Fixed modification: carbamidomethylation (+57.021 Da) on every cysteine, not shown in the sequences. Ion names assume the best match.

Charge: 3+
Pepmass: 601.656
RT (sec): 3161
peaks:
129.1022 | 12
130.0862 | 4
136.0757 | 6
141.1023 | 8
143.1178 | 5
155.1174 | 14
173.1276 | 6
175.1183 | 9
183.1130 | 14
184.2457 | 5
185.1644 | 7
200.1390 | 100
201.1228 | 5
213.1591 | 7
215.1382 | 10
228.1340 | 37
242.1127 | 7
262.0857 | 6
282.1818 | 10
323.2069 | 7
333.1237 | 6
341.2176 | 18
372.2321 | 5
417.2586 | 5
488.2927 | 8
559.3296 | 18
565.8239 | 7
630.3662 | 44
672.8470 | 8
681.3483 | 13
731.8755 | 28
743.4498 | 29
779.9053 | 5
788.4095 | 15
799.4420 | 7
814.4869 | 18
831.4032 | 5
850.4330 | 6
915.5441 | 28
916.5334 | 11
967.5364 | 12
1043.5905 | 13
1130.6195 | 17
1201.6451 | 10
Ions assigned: 129.1022 = y1-H2O, 130.0862 = y1-NH3, 200.1390 = a2, 215.1382 = internal LT, 228.1340 = b2, 262.0857 = internal TC, 323.2069 = b3-H2O, 333.1237 = internal TCA, 341.2176 = b3, 372.2321 = y7^2, 417.2586 = y3, 488.2927 = y4, 559.3296 = y5, 565.8239 = y11^2, 630.3662 = y6, 672.8470 = y13-NH3^2, 681.3483 = y13^2, 731.8755 = y14^2, 743.4498 = y7, 779.9053 = y15-NH3^2, 788.4095 = y15^2, 814.4869 = y8, 915.5441 = y9, 1043.5905 = y10, 1130.6195 = y11, 1201.6451 = y12
Candidates, best first:
1. NLLTCASQTAIAAANRK (prob. 99%)
Molecular formula: C74H131N25O25S
Calculated mass: 1801.9469 Da
Backbone bonds with an ion: 13 of 16
Protein: Succinate dehydrogenase [ubiquinone] flavoprotein subunit, mitochondrial (ASPBRDRAFT_71746, A0A1L9UVK9)
Precursor neutral mass: 1801.946 Da
Residues the ladder does not order: N1-L2, N15-K17

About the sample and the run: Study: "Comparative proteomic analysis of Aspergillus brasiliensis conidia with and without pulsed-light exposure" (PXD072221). Material from Aspergillus brasiliensis CBS 101740 was analysed. Conditions of this sample: strain: CBS 101740; material: conidia; treatment: untreated control; dose: 0 J/cm2. Proteolysis: trypsin. Data were collected on Q Exactive HF.